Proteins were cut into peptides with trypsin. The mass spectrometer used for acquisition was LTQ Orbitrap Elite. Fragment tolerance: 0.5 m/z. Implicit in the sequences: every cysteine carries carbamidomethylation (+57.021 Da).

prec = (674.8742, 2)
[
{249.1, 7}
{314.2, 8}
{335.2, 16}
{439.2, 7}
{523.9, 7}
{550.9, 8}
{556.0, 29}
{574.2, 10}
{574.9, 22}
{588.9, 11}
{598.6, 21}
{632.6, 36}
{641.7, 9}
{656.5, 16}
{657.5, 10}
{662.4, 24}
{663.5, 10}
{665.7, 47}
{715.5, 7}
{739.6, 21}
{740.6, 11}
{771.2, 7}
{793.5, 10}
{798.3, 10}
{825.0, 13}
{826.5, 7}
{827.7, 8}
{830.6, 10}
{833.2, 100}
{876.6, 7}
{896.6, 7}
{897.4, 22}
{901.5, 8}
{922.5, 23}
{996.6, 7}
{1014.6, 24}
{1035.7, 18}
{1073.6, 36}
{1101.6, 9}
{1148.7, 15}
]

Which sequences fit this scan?
1. TVIIEQSWGSPK(+4.03) - 99%

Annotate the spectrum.
314.2: b3+, 335.2: y3+, 574.9: y10++, 656.5: a6+, 665.7: p-H2O++, 793.5: y7+, 922.5: y8+, 996.6: b9-H2O+, 1014.6: b9+, 1035.7: y9+, 1073.6: a10+, 1101.6: b10+, 1148.7: y10+

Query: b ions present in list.
b3, b9 and b10.